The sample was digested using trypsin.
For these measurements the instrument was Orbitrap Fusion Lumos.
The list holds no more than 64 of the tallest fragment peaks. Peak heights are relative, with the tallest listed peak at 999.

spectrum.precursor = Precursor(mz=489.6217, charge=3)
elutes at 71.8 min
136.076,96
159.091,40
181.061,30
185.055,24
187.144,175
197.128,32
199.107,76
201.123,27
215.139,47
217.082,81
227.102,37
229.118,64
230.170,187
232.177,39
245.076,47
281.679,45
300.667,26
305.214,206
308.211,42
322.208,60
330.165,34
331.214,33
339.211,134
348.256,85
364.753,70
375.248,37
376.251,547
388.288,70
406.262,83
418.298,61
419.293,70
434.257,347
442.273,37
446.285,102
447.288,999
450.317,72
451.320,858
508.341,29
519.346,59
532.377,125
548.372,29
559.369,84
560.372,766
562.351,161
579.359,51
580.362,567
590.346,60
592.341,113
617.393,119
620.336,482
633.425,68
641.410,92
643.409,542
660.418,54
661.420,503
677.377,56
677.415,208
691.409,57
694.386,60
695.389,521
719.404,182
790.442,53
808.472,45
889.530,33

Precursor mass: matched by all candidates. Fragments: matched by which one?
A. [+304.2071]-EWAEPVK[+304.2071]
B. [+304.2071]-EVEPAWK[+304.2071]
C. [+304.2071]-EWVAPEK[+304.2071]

C = [+304.2071]-EWVAPEK[+304.2071].

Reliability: 99%
Ion assignments: 451.32 -> y(1); 580.36 -> y(2); 620.34 -> b(2); 434.26 -> b(1); 677.42 -> y(3); 305.21 -> cleaved tag; 719.40 -> b(3); 562.35 -> y(2)-H2O; 339.21 -> y(3)^2; 592.34 -> a(2); 406.26 -> a(1); 691.41 -> a(3); 790.44 -> b(4); 281.68 -> y(2)-H2O^2; 159.09 -> imm. W
Probable co-eluting peptide: [+304.2071]-AALTIDEK[+304.2071] (3+, m/z 490.30): 447.29 -> b(2); 560.37 -> b(3); 661.42 -> b(4); 695.39 -> y(3); 808.47 -> y(4); 889.53 -> b(6)